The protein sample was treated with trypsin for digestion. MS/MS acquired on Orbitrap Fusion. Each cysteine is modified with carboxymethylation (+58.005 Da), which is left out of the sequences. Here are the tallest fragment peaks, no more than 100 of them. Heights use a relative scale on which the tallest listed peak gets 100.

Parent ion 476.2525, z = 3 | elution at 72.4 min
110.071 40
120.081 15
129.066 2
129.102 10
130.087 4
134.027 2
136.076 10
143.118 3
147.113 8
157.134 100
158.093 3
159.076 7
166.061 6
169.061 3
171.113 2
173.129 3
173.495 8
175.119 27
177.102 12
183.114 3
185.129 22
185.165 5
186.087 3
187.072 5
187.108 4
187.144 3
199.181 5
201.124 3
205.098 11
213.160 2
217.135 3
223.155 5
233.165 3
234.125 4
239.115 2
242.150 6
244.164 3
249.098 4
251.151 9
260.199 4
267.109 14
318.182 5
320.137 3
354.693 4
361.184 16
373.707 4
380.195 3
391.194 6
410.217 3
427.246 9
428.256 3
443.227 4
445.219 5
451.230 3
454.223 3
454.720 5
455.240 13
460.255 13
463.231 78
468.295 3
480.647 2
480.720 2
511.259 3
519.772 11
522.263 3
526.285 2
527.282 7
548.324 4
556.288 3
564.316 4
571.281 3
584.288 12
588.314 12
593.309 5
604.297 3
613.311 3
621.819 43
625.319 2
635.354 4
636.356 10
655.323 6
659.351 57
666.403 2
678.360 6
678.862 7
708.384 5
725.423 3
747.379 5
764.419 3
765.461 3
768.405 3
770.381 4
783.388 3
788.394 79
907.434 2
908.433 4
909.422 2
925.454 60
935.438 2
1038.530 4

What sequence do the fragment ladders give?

Precursor (3+) at m/z 476.2525: neutral mass 1425.736 Da.

y series, read from the C-terminus, starting from water plus a proton (19.018):
y1 175.119: +156.101 = R
y? 361.184: +186.065 = a gap (could be W, or A + D, or E + G, in either order)
y? 460.255: +99.071 = V
y? 588.314: +128.059 = Q
y? 659.351: +71.037 = A
y? 788.394: +129.043 = E
y? 925.454: +137.060 = H
y? 1038.530: +113.076 = L/I
The whole peptide (MH+) lies 388.21 above the last y ion, matching an unresolved gap

b ladder, read from the N-terminal end, beginning with a proton (1.007):
b2 185.129: +184.122 = a gap (could be A + L/I, in either order)
b3 242.150: +57.021 = G
b? 768.405: +526.255 = an unresolved gap

b 242.150 plus y 1038.530 differs from the neutral mass plus two protons by 147.07 = F

The steps fix [gap 184.122]GFLHEAQV[gap 186.065]R, where a mass stands for residues that they leave open. Mass does not tell L from I, so L stands for either.

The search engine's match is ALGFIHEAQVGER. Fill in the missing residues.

The gap of 184.122 is AL, calculated 184.121.
The gap of 186.065 is GE, calculated 186.064.
Total: 1425.736 Da calculated, 1425.736 Da from the precursor.

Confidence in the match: near certain, 99%
What each peak is: 175.12 y1, 361.18 y3, 460.26 y4, 588.31 y5, 659.35 y6, 788.39 y7, 925.45 y8, 463.23 y8²⁺, 1038.53 y9, 519.77 y9²⁺, 593.31 y10²⁺, 621.82 y11²⁺, 678.36 y12²⁺, 185.13 b2, 242.15 b3, 768.41 b7, 158.09 y1-NH3, 443.23 y4-NH3, 571.28 y5-NH3, 770.38 y7-H2O, 907.43 y8-H2O, 908.43 y8-NH3, 454.22 y8-H2O²⁺, 454.72 y8-NH3²⁺, 511.26 y9-NH3²⁺, 613.31 y11-NH3²⁺, 157.13 a2, 143.12 int(LG-CO), 159.08 int(GE-CO), 169.06 int(GE-H2O), 171.11 int(LG), 177.10 int(GF-CO), 187.07 int(GE), 205.10 int(GF), 223.16 int(IH-CO), 239.12 int(HE-CO), 249.10 int(HE-H2O), 251.15 int(IH), 267.11 int(HE), 318.18 int(LGF), 380.20 int(IHE), 451.23 int(IHEA), 455.24 int(GFIH), 110.07 immonium H, 120.08 immonium F, 678.86 y12²⁺ M+1